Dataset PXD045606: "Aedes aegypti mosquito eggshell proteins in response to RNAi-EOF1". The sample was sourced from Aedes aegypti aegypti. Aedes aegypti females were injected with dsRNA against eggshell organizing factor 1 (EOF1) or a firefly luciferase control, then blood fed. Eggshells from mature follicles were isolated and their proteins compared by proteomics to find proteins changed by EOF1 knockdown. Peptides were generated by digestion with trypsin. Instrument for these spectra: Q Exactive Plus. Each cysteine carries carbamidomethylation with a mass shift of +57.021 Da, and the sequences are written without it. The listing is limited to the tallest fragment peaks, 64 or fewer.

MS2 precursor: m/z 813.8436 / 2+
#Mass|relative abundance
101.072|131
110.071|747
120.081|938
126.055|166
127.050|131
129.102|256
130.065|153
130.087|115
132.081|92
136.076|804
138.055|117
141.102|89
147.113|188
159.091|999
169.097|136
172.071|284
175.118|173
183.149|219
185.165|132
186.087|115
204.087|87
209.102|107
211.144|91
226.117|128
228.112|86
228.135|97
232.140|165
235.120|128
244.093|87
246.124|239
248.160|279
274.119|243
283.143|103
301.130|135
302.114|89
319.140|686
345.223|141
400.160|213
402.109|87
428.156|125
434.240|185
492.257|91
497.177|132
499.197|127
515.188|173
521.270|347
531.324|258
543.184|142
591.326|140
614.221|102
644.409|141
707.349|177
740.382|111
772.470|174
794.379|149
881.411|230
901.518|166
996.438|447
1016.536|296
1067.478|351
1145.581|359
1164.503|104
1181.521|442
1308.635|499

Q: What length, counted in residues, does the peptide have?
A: 14 residues long.

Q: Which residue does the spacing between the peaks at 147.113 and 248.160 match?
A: The observed gap, 101.047, agrees with the residue mass of threonine (T), 101.048.

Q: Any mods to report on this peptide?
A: None to report.

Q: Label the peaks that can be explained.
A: y1-H2O = 129.102 | y1-NH3 = 130.087 | y1 = 147.113 | W immonium = 159.091 | y2 = 248.160 | b4-H2O = 428.156 | y3 = 434.240 | y4 = 521.270 | b5-NH3 = 543.184 | b6-NH3 = 614.221 | y5 = 707.349 | y6 = 794.379 | y7 = 881.411 | y8 = 996.438 | y9 = 1067.478 | y10-NH3 = 1164.503 | y10 = 1181.521

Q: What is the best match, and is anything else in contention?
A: GDSWNADSSWSWTK
Confidence in the match: 0.99
Probable co-eluting peptide: NGFYEDEQISVLGR (2+, m/z 813.89): b2 = 172.071 | y1 = 175.118 | y2 = 232.140 | b3 = 319.140 | y3 = 345.223 | y5 = 531.324 | y6 = 644.409 | y7 = 772.470 | y9 = 1016.536 | y10 = 1145.581 | y11 = 1308.635